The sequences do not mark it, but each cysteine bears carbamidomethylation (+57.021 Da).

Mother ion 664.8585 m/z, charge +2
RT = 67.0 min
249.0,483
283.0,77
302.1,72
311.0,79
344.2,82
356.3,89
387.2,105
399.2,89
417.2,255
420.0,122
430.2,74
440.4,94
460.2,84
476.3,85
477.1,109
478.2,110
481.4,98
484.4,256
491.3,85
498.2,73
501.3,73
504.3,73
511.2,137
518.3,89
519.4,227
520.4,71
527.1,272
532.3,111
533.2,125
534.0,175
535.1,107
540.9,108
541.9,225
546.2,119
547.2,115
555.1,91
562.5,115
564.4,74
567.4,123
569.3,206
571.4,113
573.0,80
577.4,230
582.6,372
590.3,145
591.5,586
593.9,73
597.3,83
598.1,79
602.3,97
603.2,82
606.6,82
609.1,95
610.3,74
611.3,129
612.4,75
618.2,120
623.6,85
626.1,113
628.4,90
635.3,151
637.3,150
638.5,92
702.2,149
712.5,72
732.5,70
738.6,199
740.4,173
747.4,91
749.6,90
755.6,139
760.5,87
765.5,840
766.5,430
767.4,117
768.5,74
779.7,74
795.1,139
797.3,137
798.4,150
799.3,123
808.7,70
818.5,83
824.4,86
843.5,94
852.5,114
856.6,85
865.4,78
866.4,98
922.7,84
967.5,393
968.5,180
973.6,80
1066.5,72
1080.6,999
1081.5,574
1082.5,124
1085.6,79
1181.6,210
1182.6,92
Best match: KKVYFVSDITE
ID confidence: 0.99
Mods: none
Formula: C62H97N13O19
Mass error: +0.1 ppm
Intensity explained: 39%
Cleavages seen: 7 of 10
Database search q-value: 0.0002
Protein match: Bifunctional purine biosynthesis protein ade10 (ade10, O74928)
Protein positions: 277-287
Taxon: Schizosaccharomyces pombe
Peak assignments: {"b9": 1080.6, "b6": 765.5, "b10^2+": 591.5, "b9 M+1": 1081.5, "y2": 249.0, "b6 M+1": 766.5, "b8": 967.5, "b4": 519.4, "b10": 1181.6, "b8 M+1": 968.5, "y5-H2O": 546.2, "b7": 852.5, "y4": 477.1, "b6-H2O": 747.4, "b3": 356.3, "a4": 491.3, "y3-H2O": 344.2, "y5": 564.4, "b4-H2O": 501.3, "b4 M+1": 520.4}

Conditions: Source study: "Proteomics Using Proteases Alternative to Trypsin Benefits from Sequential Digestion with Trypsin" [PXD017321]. The sample analysed here came from Schizosaccharomyces pombe OY26. The sample: strain: oy26; material: whole cell lysate; extract: in-gel digest with GluC. The digest was prepared with Glu-C. For these measurements the instrument was LTQ Orbitrap Elite and fragmentation was done by CID. Expect fragment mass errors of up to 0.5 m/z.